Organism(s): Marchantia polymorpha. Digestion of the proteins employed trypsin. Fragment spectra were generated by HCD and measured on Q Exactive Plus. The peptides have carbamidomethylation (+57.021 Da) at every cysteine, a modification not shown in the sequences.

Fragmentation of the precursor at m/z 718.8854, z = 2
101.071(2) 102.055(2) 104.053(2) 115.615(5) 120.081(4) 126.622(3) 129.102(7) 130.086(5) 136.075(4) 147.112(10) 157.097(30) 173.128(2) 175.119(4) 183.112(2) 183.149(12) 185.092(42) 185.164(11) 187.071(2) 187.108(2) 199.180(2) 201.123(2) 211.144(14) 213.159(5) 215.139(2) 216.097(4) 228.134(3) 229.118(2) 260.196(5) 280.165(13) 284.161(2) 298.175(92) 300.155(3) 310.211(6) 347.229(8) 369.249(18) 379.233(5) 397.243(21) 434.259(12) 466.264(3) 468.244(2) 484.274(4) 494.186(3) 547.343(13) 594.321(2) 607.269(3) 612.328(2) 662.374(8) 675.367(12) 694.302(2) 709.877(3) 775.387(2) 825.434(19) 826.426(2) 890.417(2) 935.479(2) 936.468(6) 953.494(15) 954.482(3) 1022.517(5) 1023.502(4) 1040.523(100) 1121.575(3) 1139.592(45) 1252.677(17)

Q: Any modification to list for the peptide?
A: None to report.

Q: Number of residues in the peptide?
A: Length: 13 residues.

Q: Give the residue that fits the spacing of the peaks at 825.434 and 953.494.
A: The observed gap, 128.060, agrees with the residue mass of glutamine (Q), 128.059.

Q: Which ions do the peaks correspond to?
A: imm. Q 101.07 | y1-H2O 129.10 | y1-NH3 130.09 | imm. Y 136.08 | y1 147.11 | a2 157.10 | int. LS-CO 173.13 | int. LS-H2O 183.11 | int. PL-CO 183.15 | b2 185.09 | int. LV-CO 185.16 | int. VS 187.11 | int. LS 201.12 | int. PL 211.14 | int. LV 213.16 | int. SQ 216.10 | int. DL 229.12 | y2 260.20 | b3-H2O 280.17 | b3 298.18 | int. PLV 310.21 | y3 347.23 | a4 369.25 | b4-H2O 379.23 | b4 397.24 | y4 434.26 | b5-H2O 466.26 | y8-H2O^2+ 468.24 | b5 484.27 | int. SQYD 494.19 | y5 547.34 | b6-H2O 594.32 | b6 612.33 | y6 662.37 | y12^2+ 675.37 | precursor-H2O^2+ 709.88 | y7 825.43 | b8 890.42 | y8-H2O 935.48 | y8-NH3 936.47 | y8 953.49 | y9-H2O 1022.52 | y9-NH3 1023.50 | y9 1040.52 | y10-H2O 1121.58 | y10 1139.59 | y11 1252.68

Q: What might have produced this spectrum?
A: SPLVSQYDLSSLK (99%)

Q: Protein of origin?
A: 4-coumarate--CoA ligase (AXG93_219s1020, A0A176WHW4), residues 300 to 312; number of other genes with the same peptide: 1.

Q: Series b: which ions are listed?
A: b2, b3, b4, b5, b6 and b8.

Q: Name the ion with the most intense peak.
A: It is y9 at m/z 1040.523: the last 9 residues (SQYDLSSLK), charge 1+.

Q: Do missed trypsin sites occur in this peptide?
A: Missed sites: 0.